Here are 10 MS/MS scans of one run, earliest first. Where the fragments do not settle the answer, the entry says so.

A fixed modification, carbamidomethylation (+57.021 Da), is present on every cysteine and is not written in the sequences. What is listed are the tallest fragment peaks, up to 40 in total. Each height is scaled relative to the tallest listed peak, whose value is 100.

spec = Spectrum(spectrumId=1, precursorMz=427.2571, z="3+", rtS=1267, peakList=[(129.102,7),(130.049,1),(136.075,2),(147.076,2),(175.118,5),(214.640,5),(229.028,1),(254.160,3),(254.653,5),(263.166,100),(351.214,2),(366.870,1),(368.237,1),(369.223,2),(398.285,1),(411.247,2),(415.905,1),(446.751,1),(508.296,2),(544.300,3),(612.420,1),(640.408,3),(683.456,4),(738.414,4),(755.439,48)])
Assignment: KIRIEDPPRR
Probability: 99%
Order not shown by the fragments: K1-R3, I4-E5, P8-R9
Fragment annotation:
- y(1)+, 175.12
- y(3)++, 214.64
- int(PR), 254.16
- y(4)-NH3++, 254.65
- y(4)++, 263.17
- int(PPR), 351.21
- b(3)+, 398.29
- y(3)-NH3+, 411.25
- y(4)-NH3+, 508.30
- a(5)+, 612.42
- b(5)+, 640.41
- b(6)-NH3+, 738.41
- b(6)+, 755.44

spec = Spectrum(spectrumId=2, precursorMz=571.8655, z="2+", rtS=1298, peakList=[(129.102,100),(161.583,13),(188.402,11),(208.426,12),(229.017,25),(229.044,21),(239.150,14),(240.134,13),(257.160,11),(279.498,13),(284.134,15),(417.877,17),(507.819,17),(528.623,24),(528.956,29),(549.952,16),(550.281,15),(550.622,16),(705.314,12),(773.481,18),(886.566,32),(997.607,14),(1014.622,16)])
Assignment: KQIGIIKTNK
Probability: 90%
Order not shown by the fragments: G4-K10
Fragment annotation:
- y(1)-H2O+, 129.10
- b(2)-H2O+, 239.15
- b(2)-NH3+, 240.13
- b(2)+, 257.16
- y(9)++, 507.82
- y(7)+, 773.48
- y(8)+, 886.57
- y(9)+, 1014.62

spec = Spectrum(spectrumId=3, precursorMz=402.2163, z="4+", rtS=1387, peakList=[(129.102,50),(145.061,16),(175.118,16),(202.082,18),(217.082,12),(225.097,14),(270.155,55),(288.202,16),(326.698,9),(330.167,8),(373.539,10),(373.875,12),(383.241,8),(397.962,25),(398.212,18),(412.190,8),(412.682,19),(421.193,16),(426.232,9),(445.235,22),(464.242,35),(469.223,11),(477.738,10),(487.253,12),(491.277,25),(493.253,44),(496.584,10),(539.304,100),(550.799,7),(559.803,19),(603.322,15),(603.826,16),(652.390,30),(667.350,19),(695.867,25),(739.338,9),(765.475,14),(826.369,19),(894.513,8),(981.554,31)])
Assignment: KSGGASHSELIHNLR
Probability: 99%
Order not shown by the fragments: H12-N13
Fragment annotation:
- int(SG), 145.06
- y(1)+, 175.12
- int(SGG), 202.08
- int(SE), 217.08
- int(SH), 225.10
- y(4)++, 270.16
- y(2)+, 288.20
- y(5)++, 326.70
- int(SEL), 330.17
- y(9)+++, 373.54
- y(9)+++ isotope, 373.88
- y(6)++, 383.24
- p-NH3++++, 397.96
- p-NH3++++ isotope, 398.21
- b(9)-H2O++, 412.19
- b(9)-NH3++, 412.68
- b(9)++, 421.19
- y(11)+++, 426.23
- y(12)+++, 445.24
- y(13)+++, 464.24
- b(10)-NH3++, 469.22
- b(10)++, 477.74
- y(8)++, 491.28
- y(14)+++, 493.25
- y(4)+, 539.30
- y(9)-H2O++, 550.80
- y(9)++, 559.80
- y(10)++, 603.32
- y(10)++ isotope, 603.83
- y(5)+, 652.39
- y(12)++, 667.35
- y(13)++, 695.87
- y(6)+, 765.48
- y(7)+, 894.51
- y(8)+, 981.55

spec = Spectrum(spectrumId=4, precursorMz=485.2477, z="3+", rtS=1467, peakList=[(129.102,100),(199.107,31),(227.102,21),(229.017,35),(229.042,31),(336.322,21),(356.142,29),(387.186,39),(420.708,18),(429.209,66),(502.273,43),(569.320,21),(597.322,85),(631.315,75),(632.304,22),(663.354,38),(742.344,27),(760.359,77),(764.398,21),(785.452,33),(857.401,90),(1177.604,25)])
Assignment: KEEPLPEEQRQA
Probability: 90%
Order not shown by the fragments: K1-E3, P4-L5, Q9-A12
Fragment annotation:
- int(EP-CO), 199.11
- int(EP), 227.10
- b(3)+, 387.19
- y(7)++, 429.21
- y(4)+, 502.27
- b(5)+, 597.32
- y(5)+, 631.32
- y(6)-H2O+, 742.34
- y(6)+, 760.36

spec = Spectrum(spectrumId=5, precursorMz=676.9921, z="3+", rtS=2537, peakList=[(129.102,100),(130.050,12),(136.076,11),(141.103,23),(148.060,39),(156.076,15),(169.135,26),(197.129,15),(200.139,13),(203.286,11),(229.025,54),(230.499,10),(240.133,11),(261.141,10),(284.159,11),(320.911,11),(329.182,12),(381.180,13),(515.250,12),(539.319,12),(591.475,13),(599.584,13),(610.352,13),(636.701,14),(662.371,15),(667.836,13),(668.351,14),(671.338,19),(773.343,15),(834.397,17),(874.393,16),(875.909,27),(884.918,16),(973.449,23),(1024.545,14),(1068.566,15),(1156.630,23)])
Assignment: KEDAAEETVKPGPEEGTLE
Probability: 90%
Order not shown by the fragments: K1-A5, K10-G16
Fragment annotation:
- y(1)-H2O+, 130.05
- y(1)+, 148.06
- b(2)-H2O+, 240.13
- y(2)+, 261.14
- int(PGPE), 381.18
- b(5)+, 515.25
- b(13)-H2O++, 667.84
- b(7)+, 773.34
- b(16)++, 834.40
- b(8)+, 874.39
- b(17)-H2O++, 875.91
- b(17)++, 884.92
- b(9)+, 973.45

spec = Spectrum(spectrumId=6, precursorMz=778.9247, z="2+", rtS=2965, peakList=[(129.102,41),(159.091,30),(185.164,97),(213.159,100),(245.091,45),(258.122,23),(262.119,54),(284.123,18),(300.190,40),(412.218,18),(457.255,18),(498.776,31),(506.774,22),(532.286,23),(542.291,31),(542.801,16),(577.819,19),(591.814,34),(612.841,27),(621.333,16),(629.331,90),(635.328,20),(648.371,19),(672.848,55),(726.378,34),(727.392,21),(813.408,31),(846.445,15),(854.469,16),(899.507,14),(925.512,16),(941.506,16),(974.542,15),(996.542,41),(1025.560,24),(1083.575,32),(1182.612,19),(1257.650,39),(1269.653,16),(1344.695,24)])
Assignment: VLSPADKTNVKAAWG
Probability: 99%
Order not shown by the fragments: V1-L2, P4-D6, T8-V10, K11-A12, W14-G15
Fragment annotation:
- W immonium, 159.09
- a(2)+, 185.16
- b(2)+, 213.16
- int(AW), 258.12
- y(2)+, 262.12
- int(PAD), 284.12
- b(3)+, 300.19
- int(PADK), 412.22
- int(KAAW), 457.26
- y(5)+, 532.29
- b(12)++, 612.84
- y(12)++, 629.33
- b(13)++, 648.37
- y(13)++, 672.85
- y(8)+, 846.45
- y(9)+, 974.54
- b(10)+, 1025.56
- y(12)+, 1257.65
- y(13)+, 1344.70

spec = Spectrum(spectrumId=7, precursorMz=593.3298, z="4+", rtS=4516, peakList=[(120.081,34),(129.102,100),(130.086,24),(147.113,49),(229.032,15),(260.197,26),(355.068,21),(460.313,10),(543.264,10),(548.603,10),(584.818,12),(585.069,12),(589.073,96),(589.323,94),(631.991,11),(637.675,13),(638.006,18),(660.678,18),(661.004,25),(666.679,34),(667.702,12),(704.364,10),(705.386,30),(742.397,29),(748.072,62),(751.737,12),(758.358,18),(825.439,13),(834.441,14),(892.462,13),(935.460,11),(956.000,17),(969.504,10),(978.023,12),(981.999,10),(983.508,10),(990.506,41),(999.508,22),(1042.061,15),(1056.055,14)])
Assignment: KQDELKRIARELAEDDSILK
Probability: 90%
Order not shown by the fragments: D3-D16
Fragment annotation:
- b(2)-H2O++, 120.08
- y(1)-H2O+, 129.10
- y(1)-NH3+, 130.09
- y(1)+, 147.11
- y(2)+, 260.20
- y(4)+, 460.31
- p-NH3++++, 589.07
- p-NH3++++ isotope, 589.32
- b(16)+++, 637.68
- b(16)+++ isotope, 638.01
- b(17)+++, 666.68
- y(18)+++, 705.39
- y(19)+++, 748.07
- b(16)++, 956.00
- b(17)-H2O++, 990.51
- b(17)++, 999.51
- b(18)++, 1056.06

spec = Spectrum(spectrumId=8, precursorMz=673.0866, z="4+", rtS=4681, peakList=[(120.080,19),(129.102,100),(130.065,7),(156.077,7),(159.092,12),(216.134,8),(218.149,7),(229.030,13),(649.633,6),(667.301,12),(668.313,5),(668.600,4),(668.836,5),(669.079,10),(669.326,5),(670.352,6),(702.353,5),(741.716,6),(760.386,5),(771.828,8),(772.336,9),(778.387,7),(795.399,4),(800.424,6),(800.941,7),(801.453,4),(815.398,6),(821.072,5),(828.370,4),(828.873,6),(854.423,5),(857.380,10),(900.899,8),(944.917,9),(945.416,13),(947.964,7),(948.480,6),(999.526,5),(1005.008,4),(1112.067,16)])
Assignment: KTELDAHFENLLARADSTKNWTE
Probability: 60%
Fragment annotation:
- F immonium, 120.08
- W immonium, 159.09
- p-NH3++++, 668.84
- y(6)+, 778.39
- b(7)+, 795.40
- y(22)+++, 854.42
- y(16)++, 947.96

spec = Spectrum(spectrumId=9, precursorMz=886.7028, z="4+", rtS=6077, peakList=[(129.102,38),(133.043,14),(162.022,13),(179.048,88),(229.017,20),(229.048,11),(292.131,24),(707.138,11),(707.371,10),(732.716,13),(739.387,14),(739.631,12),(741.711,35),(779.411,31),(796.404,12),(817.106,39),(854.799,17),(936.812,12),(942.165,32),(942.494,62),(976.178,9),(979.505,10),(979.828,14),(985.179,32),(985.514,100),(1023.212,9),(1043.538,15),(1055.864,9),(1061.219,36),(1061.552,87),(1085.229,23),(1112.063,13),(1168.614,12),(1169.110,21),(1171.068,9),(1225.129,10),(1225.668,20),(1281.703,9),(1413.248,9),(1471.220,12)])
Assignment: KLFADAEEEQRRLGANSGLHIIIFDEIDAIC
Probability: 90%
Order not shown by the fragments: K1-L13, G14-L19, F24-D25, I27-D28
Fragment annotation:
- C(cam) immonium, 133.04
- y(1)+, 179.05
- y(2)+, 292.13
- b(20)+++, 741.71
- b(21)+++, 779.41
- b(22)+++, 817.11
- b(23)+++, 854.80
- b(25)+++, 942.17
- b(25)+++ isotope, 942.49
- y(18)++, 979.51
- b(26)+++, 985.18
- b(26)+++ isotope, 985.51
- b(19)++, 1043.54
- b(28)+++, 1061.22
- b(28)+++ isotope, 1061.55
- b(20)++, 1112.06
- b(21)++, 1168.61
- b(21)++ isotope, 1169.11
- b(23)++, 1281.70

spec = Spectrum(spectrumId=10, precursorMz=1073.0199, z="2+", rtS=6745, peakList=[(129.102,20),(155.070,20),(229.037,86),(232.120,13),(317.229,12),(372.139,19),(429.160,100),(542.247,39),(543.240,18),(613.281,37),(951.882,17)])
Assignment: [Acetyl]-AEEGIAAGGVM[Oxidation]DVNTALQEVL
Probability: 60%
Fragment annotation:
- b(3)+, 372.14
- b(4)+, 429.16
- b(5)+, 542.25
- b(6)+, 613.28

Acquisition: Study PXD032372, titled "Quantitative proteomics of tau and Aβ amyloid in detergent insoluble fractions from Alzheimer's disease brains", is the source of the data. Sample organism: Homo sapiens. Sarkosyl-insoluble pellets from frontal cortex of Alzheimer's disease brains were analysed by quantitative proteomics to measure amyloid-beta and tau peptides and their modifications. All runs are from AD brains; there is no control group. Digestion enzyme: Lys-N. Instrument used: Orbitrap Eclipse. Fragmentation used: HCD.